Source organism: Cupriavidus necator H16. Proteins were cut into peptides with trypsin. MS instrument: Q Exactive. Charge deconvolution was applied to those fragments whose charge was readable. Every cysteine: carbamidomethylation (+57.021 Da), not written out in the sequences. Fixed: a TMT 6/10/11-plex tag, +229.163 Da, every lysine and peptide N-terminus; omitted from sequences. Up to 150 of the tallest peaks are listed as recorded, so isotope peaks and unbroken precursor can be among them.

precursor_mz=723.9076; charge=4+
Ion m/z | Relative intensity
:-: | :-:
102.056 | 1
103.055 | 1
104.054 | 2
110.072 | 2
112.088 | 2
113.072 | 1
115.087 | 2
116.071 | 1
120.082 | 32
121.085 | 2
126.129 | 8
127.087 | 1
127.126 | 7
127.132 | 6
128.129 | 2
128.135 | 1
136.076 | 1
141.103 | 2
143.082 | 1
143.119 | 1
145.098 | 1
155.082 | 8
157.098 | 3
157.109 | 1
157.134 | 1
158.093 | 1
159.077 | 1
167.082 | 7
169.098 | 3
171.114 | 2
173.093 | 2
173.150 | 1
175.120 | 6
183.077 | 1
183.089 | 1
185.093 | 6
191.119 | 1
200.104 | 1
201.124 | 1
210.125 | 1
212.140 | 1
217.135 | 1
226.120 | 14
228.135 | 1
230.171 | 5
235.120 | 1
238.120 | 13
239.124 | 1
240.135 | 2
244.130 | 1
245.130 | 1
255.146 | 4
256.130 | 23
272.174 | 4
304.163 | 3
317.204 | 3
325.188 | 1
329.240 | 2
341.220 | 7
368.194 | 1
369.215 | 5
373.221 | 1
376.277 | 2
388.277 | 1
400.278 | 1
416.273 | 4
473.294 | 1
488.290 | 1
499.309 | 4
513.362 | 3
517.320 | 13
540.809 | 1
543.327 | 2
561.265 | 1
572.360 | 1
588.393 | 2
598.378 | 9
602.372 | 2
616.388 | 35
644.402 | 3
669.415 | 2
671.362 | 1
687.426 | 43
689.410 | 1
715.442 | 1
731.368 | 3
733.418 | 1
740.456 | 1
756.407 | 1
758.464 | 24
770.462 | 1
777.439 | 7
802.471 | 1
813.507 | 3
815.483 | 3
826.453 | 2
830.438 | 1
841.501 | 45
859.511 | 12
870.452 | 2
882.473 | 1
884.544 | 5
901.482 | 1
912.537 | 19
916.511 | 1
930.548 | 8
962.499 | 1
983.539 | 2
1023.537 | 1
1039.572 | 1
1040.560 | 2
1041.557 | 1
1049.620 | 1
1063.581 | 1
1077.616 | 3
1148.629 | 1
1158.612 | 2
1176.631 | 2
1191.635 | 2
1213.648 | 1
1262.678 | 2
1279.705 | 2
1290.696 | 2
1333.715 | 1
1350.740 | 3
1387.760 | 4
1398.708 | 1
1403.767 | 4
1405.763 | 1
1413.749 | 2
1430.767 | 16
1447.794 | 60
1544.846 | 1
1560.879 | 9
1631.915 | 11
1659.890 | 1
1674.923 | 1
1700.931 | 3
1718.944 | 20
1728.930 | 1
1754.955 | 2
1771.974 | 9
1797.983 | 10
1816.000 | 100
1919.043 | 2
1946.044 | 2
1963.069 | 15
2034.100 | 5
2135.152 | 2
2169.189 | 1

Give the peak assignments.
- 175.120: y1
- 272.174: y2
- 373.221: y3
- 543.327: y5
- 777.439: y7
- 540.809: y9²⁺
- 1279.705: y11
- 1350.740: y12
- 1447.794: y13
- 1560.879: y14
- 1631.915: y15
- 1718.944: y16
- 1816.000: y17
- 1963.069: y18
- 2034.100: y19
- 2135.152: y20
- 826.453: y24³⁺
- 317.204: b1
- 416.273: b2
- 517.320: b3
- 616.388: b4
- 687.426: b5
- 758.464: b6
- 859.511: b7
- 930.548: b8
- 1077.616: b9
- 157.109: y1-H2O
- 158.093: y1-NH3
- 255.146: y2-NH3
- 916.511: y8-NH3
- 1063.581: y9-NH3
- 1191.635: y10-NH3
- 1262.678: y11-NH3
- 1333.715: y12-NH3
- 1430.767: y13-NH3
- 1700.931: y16-H2O
- 1797.983: y17-H2O
- 1946.044: y18-NH3
- 499.309: b3-H2O
- 598.378: b4-H2O
- 669.415: b5-H2O
- 740.456: b6-H2O
- 841.501: b7-H2O
- 912.537: b8-H2O
- 388.277: a2
- 588.393: a4
- 1049.620: a9
- 115.087: int. AA-CO
- 141.103: int. PA-CO
- 143.082: int. AA
- 143.119: int. VA-CO
- 145.098: int. AT-CO
- 155.082: int. AT-H2O
- 157.098: int. PS-CO
- 159.077: int. SA
- 167.082: int. PS-H2O
- 169.098: int. PA
- 171.114: int. VA
- 173.093: int. AT
- 185.093: int. PS
- 200.104: int. AQ
- 201.124: int. VT
- 217.135: int. FP-CO
- 226.120: int. AAT-H2O
- 235.120: int. PH
- 238.120: int. PSA-H2O
- 240.135: int. PAA
- 244.130: int. AAT
- 245.130: int. FP
- 256.130: int. PSA
- 368.194: int. PAAQ
- 369.215: int. PSAL
- 671.362: int. PAAQFR
- 110.072: immonium H
- 112.088: immonium R-NH3
- 120.082: immonium F
- 230.171: cleaved tag
- 126.129: tag reporter
- 127.126: tag reporter
- 127.132: tag reporter
- 128.129: tag reporter
- 128.135: tag reporter
- 121.085: immonium F iso1
- 239.124: int. PSA-H2O iso1

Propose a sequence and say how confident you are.
SVTVAATAFPSALPAAQFRPHGLTPR [0.99]

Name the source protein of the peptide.
Beta protein (H16_A0011, Q0KFQ8), residues 248 to 273.

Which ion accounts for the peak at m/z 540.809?
The signal at m/z 540.809 corresponds to y9²⁺, namely the last 9 residues (FRPHGLTPR), charge 2+.

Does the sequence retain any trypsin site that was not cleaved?
Zero.

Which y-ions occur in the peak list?
y1, y2, y3, y5, y7, y9, y11, y12, y13, y14, y15, y16, y17, y18, y19, y20 and y24.